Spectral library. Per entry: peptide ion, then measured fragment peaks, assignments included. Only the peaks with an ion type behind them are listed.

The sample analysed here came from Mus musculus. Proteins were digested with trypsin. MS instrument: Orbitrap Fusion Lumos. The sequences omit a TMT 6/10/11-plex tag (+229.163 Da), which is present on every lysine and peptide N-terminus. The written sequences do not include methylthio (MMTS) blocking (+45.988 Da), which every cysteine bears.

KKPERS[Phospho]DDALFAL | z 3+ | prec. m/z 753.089
120.081: 45 imm F
132.102: 17 y1
203.139: 24 y2
230.170: 80 whole tag
472.846: 15 b2^2
720.430: 100 parent-98^3
813.480: 34 b8-98^2
848.999: 24 b9-98^2
862.468: 15 b8^2
905.540: 53 b10-98^2
979.075: 35 b11-98^2
Reliability: 99%

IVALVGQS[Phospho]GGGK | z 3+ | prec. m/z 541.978
186.087: 5 internal-GQ
230.170: 20 whole tag
308.684: 18 y5-98^2
343.254: 11 b1
376.275: 18 y1
401.224: 7 y7-98^2
433.296: 29 y2
442.322: 13 b2
490.317: 28 y3
513.359: 66 b3
547.339: 31 y4
598.449: 6 a4
616.361: 23 y5-98
626.443: 100 b4
714.338: 6 y5
725.511: 35 b5
782.532: 20 b6
801.440: 13 y7-98
Reliability: 99%

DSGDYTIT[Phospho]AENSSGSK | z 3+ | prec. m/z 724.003
136.075: 26 imm Y
230.170: 88 whole tag
376.275: 57 y1
463.307: 31 y2
520.328: 72 y3
604.277: 100 b4
607.360: 72 y4
694.392: 45 y5
767.341: 76 b5
808.435: 47 y6
850.377: 39 b6-18
868.388: 89 b6
937.477: 18 y7
981.471: 21 b7
1064.510: 24 b8-98
Reliability: 99%